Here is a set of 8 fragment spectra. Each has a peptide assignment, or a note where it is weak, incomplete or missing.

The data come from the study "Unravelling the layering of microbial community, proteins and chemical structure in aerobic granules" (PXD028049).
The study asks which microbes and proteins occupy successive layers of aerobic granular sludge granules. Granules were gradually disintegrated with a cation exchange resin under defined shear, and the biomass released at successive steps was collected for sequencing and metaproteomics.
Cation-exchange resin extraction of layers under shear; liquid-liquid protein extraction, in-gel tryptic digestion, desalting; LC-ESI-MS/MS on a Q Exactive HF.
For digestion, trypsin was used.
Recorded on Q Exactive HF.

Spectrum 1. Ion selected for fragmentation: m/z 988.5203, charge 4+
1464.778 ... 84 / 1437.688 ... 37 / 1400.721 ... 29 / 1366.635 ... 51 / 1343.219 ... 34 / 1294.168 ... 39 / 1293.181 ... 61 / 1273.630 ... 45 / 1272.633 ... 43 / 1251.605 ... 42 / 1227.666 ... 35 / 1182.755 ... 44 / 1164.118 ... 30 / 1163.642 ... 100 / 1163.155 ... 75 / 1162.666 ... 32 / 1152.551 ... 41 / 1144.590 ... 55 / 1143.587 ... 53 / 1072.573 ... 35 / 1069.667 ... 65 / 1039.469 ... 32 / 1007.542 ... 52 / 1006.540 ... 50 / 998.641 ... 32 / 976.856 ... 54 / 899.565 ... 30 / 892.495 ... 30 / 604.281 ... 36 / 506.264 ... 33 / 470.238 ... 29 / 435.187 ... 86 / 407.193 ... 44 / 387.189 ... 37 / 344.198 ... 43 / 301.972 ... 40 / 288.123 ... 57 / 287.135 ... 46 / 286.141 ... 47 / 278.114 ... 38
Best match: no confident match
Precursor neutral mass: 3950.052 Da

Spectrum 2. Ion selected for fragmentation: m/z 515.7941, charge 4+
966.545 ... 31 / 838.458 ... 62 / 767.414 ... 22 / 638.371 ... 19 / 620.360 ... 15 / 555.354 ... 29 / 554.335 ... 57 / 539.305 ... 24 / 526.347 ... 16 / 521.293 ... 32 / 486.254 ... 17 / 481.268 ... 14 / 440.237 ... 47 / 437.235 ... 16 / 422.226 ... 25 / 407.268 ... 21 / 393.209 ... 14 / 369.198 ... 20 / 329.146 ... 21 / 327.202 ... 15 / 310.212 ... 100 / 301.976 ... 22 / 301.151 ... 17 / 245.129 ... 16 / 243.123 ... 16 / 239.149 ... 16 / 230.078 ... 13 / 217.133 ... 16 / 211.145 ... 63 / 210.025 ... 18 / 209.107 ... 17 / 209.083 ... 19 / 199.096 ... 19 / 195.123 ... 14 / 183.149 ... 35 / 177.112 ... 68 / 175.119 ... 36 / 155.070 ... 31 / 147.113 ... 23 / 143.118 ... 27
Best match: KDELPKVM[Oxidation]AGLGIAVVSTSK at M+1
Chance of being right: 80%
Alternative assignments: something unlisted, probability 20%
Precursor neutral mass: 2059.147 Da (M+1 peak)
Fragment ions:
966.545 ... 31 [n/a] / 838.458 ... 62 [n/a] / 767.414 ... 22 [n/a] / 638.371 ... 19 [n/a] / 620.360 ... 15 [y6] / 555.354 ... 29 [n/a] / 554.335 ... 57 [n/a] / 539.305 ... 24 [n/a] / 526.347 ... 16 [n/a] / 521.293 ... 32 [y5] / 486.254 ... 17 [b4] / 481.268 ... 14 [n/a] / 440.237 ... 47 [n/a] / 437.235 ... 16 [n/a] / 422.226 ... 25 [y4] / 407.268 ... 21 [n/a] / 393.209 ... 14 [n/a] / 369.198 ... 20 [n/a] / 329.146 ... 21 [n/a] / 327.202 ... 15 [n/a] / 310.212 ... 100 [n/a] / 301.976 ... 22 [n/a] / 301.151 ... 17 [n/a] / 245.129 ... 16 [n/a] / 243.123 ... 16 [n/a] / 239.149 ... 16 [n/a] / 230.078 ... 13 [n/a] / 217.133 ... 16 [n/a] / 211.145 ... 63 [n/a] / 210.025 ... 18 [n/a] / 209.107 ... 17 [n/a] / 209.083 ... 19 [n/a] / 199.096 ... 19 [n/a] / 195.123 ... 14 [n/a] / 183.149 ... 35 [n/a] / 177.112 ... 68 [n/a] / 175.119 ... 36 [n/a] / 155.070 ... 31 [n/a] / 147.113 ... 23 [y1] / 143.118 ... 27 [n/a]

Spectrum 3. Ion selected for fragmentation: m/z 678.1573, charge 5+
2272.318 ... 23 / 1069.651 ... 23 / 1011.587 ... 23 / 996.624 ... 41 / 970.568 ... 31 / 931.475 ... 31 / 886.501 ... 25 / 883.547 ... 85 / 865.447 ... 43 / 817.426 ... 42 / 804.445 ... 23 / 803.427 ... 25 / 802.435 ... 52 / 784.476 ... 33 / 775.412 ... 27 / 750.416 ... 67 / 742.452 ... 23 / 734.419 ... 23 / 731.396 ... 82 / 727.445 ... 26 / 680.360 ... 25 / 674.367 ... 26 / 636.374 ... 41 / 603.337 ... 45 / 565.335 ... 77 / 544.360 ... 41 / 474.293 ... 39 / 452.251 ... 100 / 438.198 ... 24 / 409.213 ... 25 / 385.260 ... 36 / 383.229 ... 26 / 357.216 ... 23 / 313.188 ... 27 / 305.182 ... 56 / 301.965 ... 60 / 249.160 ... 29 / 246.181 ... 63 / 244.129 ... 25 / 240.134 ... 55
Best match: SVSKKPMVLVILDGYGYREEQQDNAIFSAK at M+1
Chance of being right: 90%
Matched intensity: 29% | Precursor neutral mass: 3385.750 Da (M+1 peak)
Fragment ions:
2272.318 ... 23 [n/a] / 1069.651 ... 23 [b10] / 1011.587 ... 23 [n/a] / 996.624 ... 41 [n/a] / 970.568 ... 31 [b9] / 931.475 ... 31 [n/a] / 886.501 ... 25 [n/a] / 883.547 ... 85 [n/a] / 865.447 ... 43 [y8] / 817.426 ... 42 [n/a] / 804.445 ... 23 [n/a] / 803.427 ... 25 [n/a] / 802.435 ... 52 [n/a] / 784.476 ... 33 [n/a] / 775.412 ... 27 [n/a] / 750.416 ... 67 [y7] / 742.452 ... 23 [n/a] / 734.419 ... 23 [n/a] / 731.396 ... 82 [n/a] / 727.445 ... 26 [n/a] / 680.360 ... 25 [n/a] / 674.367 ... 26 [n/a] / 636.374 ... 41 [y6] / 603.337 ... 45 [n/a] / 565.335 ... 77 [y5] / 544.360 ... 41 [n/a] / 474.293 ... 39 [n/a] / 452.251 ... 100 [y4] / 438.198 ... 24 [n/a] / 409.213 ... 25 [n/a] / 385.260 ... 36 [n/a] / 383.229 ... 26 [n/a] / 357.216 ... 23 [b10³⁺] / 313.188 ... 27 [n/a] / 305.182 ... 56 [y3] / 301.965 ... 60 [n/a] / 249.160 ... 29 [n/a] / 246.181 ... 63 [n/a] / 244.129 ... 25 [n/a] / 240.134 ... 55 [n/a]

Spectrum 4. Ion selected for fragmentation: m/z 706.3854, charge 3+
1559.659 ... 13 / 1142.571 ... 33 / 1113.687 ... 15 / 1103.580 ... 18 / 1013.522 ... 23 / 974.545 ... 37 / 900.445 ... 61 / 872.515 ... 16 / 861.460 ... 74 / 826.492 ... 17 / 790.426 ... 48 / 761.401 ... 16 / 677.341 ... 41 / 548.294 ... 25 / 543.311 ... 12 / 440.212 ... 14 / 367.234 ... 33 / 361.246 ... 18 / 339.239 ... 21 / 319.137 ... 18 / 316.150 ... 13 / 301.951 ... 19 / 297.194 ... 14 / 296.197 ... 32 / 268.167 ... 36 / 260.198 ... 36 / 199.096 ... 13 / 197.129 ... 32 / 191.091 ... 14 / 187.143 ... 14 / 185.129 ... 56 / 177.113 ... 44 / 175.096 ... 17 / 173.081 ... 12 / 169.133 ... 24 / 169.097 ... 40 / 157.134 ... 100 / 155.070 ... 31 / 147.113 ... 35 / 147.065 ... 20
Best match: KALVEANGDIELAIENMRK at M+3
Chance of being right: 90%
Matched intensity: 27% | Precursor neutral mass: 2116.134 Da (M+3 peak)
Fragment ions:
1559.659 ... 13 [n/a] / 1142.571 ... 33 [n/a] / 1113.687 ... 15 [n/a] / 1103.580 ... 18 [y9] / 1013.522 ... 23 [n/a] / 974.545 ... 37 [y8] / 900.445 ... 61 [n/a] / 872.515 ... 16 [n/a] / 861.460 ... 74 [y7] / 826.492 ... 17 [n/a] / 790.426 ... 48 [y6] / 761.401 ... 16 [n/a] / 677.341 ... 41 [y5] / 548.294 ... 25 [y4] / 543.311 ... 12 [n/a] / 440.212 ... 14 [n/a] / 367.234 ... 33 [n/a] / 361.246 ... 18 [n/a] / 339.239 ... 21 [n/a] / 319.137 ... 18 [n/a] / 316.150 ... 13 [n/a] / 301.951 ... 19 [n/a] / 297.194 ... 14 [n/a] / 296.197 ... 32 [b3-NH3] / 268.167 ... 36 [n/a] / 260.198 ... 36 [n/a] / 199.096 ... 13 [n/a] / 197.129 ... 32 [n/a] / 191.091 ... 14 [n/a] / 187.143 ... 14 [n/a] / 185.129 ... 56 [n/a] / 177.113 ... 44 [n/a] / 175.096 ... 17 [n/a] / 173.081 ... 12 [n/a] / 169.133 ... 24 [n/a] / 169.097 ... 40 [n/a] / 157.134 ... 100 [n/a] / 155.070 ... 31 [n/a] / 147.113 ... 35 [y1] / 147.065 ... 20 [n/a]

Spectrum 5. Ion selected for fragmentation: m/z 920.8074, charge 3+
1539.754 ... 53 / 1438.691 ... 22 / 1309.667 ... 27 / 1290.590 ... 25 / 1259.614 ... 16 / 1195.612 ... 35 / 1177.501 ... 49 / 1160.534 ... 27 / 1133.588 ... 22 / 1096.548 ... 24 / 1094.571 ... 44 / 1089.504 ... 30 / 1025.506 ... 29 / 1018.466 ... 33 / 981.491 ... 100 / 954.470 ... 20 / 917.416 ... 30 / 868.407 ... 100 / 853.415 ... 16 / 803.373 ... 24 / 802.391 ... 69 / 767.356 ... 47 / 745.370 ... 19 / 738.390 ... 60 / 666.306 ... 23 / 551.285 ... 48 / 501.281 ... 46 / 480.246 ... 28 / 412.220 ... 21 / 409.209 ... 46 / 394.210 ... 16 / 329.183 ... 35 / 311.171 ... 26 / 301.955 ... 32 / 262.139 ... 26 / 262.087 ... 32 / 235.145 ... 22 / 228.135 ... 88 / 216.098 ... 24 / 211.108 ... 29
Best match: LNTTTGLYDLKTENTLLTTDAAFDK at M+1
Chance of being right: 99%
Matched intensity: 56% | Precursor neutral mass: 2759.400 Da (M+1 peak)
Fragment ions:
1539.754 ... 53 [y14] / 1438.691 ... 22 [n/a] / 1309.667 ... 27 [y12] / 1290.590 ... 25 [n/a] / 1259.614 ... 16 [n/a] / 1195.612 ... 35 [y11] / 1177.501 ... 49 [n/a] / 1160.534 ... 27 [n/a] / 1133.588 ... 22 [n/a] / 1096.548 ... 24 [b20-NH3²⁺] / 1094.571 ... 44 [y10] / 1089.504 ... 30 [n/a] / 1025.506 ... 29 [n/a] / 1018.466 ... 33 [n/a] / 981.491 ... 100 [y9] / 954.470 ... 20 [n/a] / 917.416 ... 30 [n/a] / 868.407 ... 100 [y8] / 853.415 ... 16 [n/a] / 803.373 ... 24 [n/a] / 802.391 ... 69 [n/a] / 767.356 ... 47 [y7] / 745.370 ... 19 [n/a] / 738.390 ... 60 [n/a] / 666.306 ... 23 [y6] / 551.285 ... 48 [y5] / 501.281 ... 46 [n/a] / 480.246 ... 28 [y4] / 412.220 ... 21 [b4-H2O] / 409.209 ... 46 [y3] / 394.210 ... 16 [n/a] / 329.183 ... 35 [b3] / 311.171 ... 26 [b3-H2O] / 301.955 ... 32 [n/a] / 262.139 ... 26 [y2] / 262.087 ... 32 [n/a] / 235.145 ... 22 [n/a] / 228.135 ... 88 [b2] / 216.098 ... 24 [int(NT)] / 211.108 ... 29 [b2-NH3]

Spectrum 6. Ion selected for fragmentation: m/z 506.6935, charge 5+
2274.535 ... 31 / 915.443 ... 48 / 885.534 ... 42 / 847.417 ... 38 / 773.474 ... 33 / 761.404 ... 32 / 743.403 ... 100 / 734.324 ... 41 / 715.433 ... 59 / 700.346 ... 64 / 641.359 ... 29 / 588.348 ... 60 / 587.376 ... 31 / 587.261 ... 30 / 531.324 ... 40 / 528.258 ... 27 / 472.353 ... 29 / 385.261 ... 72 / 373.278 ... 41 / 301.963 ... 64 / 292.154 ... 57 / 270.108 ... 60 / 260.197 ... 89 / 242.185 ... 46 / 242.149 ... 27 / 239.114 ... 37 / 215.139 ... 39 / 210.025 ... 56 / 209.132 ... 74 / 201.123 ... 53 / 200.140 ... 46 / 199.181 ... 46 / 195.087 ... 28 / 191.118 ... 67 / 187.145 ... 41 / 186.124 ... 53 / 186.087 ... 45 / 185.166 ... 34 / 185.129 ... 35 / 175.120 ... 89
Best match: FATHGGYLLQGKELKAVQDVILK at M+1
Chance of being right: 90%
Matched intensity: 27% | Precursor neutral mass: 2528.431 Da (M+1 peak)
Fragment ions:
2274.535 ... 31 [n/a] / 915.443 ... 48 [n/a] / 885.534 ... 42 [y8] / 847.417 ... 38 [b8] / 773.474 ... 33 [n/a] / 761.404 ... 32 [n/a] / 743.403 ... 100 [n/a] / 734.324 ... 41 [b7] / 715.433 ... 59 [y6] / 700.346 ... 64 [n/a] / 641.359 ... 29 [n/a] / 588.348 ... 60 [n/a] / 587.376 ... 31 [y5] / 587.261 ... 30 [n/a] / 531.324 ... 40 [n/a] / 528.258 ... 27 [n/a] / 472.353 ... 29 [y4] / 385.261 ... 72 [n/a] / 373.278 ... 41 [y3] / 301.963 ... 64 [n/a] / 292.154 ... 57 [n/a] / 270.108 ... 60 [n/a] / 260.197 ... 89 [y2] / 242.185 ... 46 [y2-H2O] / 242.149 ... 27 [n/a] / 239.114 ... 37 [n/a] / 215.139 ... 39 [n/a] / 210.025 ... 56 [n/a] / 209.132 ... 74 [n/a] / 201.123 ... 53 [n/a] / 200.140 ... 46 [n/a] / 199.181 ... 46 [n/a] / 195.087 ... 28 [n/a] / 191.118 ... 67 [a2] / 187.145 ... 41 [y3²⁺] / 186.124 ... 53 [n/a] / 186.087 ... 45 [n/a] / 185.166 ... 34 [n/a] / 185.129 ... 35 [n/a] / 175.120 ... 89 [n/a]

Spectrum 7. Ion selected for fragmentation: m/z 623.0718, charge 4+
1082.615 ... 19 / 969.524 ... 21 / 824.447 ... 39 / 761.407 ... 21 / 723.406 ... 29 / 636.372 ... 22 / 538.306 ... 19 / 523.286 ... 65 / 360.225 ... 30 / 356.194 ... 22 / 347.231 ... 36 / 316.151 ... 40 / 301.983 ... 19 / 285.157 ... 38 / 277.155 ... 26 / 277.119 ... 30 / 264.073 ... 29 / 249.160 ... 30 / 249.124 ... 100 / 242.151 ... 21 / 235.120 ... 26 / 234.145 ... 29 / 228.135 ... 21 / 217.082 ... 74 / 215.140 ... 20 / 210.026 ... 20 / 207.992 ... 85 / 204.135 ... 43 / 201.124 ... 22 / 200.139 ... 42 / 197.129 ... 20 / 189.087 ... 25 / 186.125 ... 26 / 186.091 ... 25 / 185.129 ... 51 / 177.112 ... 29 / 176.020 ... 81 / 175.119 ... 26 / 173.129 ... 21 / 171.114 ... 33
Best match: VLRMRFGIDMNTDYTLEEVGK at M+2
Chance of being right: 30%
Alternative assignments: something unlisted, probability 70%
Precursor neutral mass: 2488.258 Da (M+2 peak)
Fragment ions:
1082.615 ... 19 [n/a] / 969.524 ... 21 [n/a] / 824.447 ... 39 [n/a] / 761.407 ... 21 [n/a] / 723.406 ... 29 [n/a] / 636.372 ... 22 [n/a] / 538.306 ... 19 [n/a] / 523.286 ... 65 [n/a] / 360.225 ... 30 [n/a] / 356.194 ... 22 [n/a] / 347.231 ... 36 [n/a] / 316.151 ... 40 [n/a] / 301.983 ... 19 [n/a] / 285.157 ... 38 [n/a] / 277.155 ... 26 [n/a] / 277.119 ... 30 [n/a] / 264.073 ... 29 [n/a] / 249.160 ... 30 [n/a] / 249.124 ... 100 [n/a] / 242.151 ... 21 [n/a] / 235.120 ... 26 [n/a] / 234.145 ... 29 [n/a] / 228.135 ... 21 [n/a] / 217.082 ... 74 [n/a] / 215.140 ... 20 [n/a] / 210.026 ... 20 [n/a] / 207.992 ... 85 [n/a] / 204.135 ... 43 [y2] / 201.124 ... 22 [n/a] / 200.139 ... 42 [n/a] / 197.129 ... 20 [n/a] / 189.087 ... 25 [n/a] / 186.125 ... 26 [y2-H2O] / 186.091 ... 25 [n/a] / 185.129 ... 51 [n/a] / 177.112 ... 29 [n/a] / 176.020 ... 81 [n/a] / 175.119 ... 26 [n/a] / 173.129 ... 21 [n/a] / 171.114 ... 33 [n/a]

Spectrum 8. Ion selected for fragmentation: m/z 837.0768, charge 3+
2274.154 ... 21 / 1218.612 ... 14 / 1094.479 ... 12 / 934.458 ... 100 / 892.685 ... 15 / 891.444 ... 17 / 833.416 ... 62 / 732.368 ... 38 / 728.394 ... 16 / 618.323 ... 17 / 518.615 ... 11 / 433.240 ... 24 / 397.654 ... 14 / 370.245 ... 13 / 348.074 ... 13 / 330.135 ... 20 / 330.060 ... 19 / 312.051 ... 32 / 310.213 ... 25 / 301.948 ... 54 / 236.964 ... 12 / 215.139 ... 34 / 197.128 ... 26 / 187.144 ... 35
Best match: ITIGGSQAYVDDAGNLTTNNAGSAAK
Chance of being right: 90%
Error: -0.3 ppm | Matched intensity: 63% | Precursor neutral mass: 2508.209 Da | Cleavage: one end was not made by the enzyme
Fragment ions:
2274.154 ... 21 [n/a] / 1218.612 ... 14 [y13] / 1094.479 ... 12 [n/a] / 934.458 ... 100 [y10] / 892.685 ... 15 [n/a] / 891.444 ... 17 [b9] / 833.416 ... 62 [y9] / 732.368 ... 38 [y8] / 728.394 ... 16 [b8] / 618.323 ... 17 [y7] / 518.615 ... 11 [n/a] / 433.240 ... 24 [y5] / 397.654 ... 14 [n/a] / 370.245 ... 13 [n/a] / 348.074 ... 13 [n/a] / 330.135 ... 20 [n/a] / 330.060 ... 19 [n/a] / 312.051 ... 32 [n/a] / 310.213 ... 25 [b3-H2O] / 301.948 ... 54 [n/a] / 236.964 ... 12 [n/a] / 215.139 ... 34 [b2] / 197.128 ... 26 [b2-H2O] / 187.144 ... 35 [a2]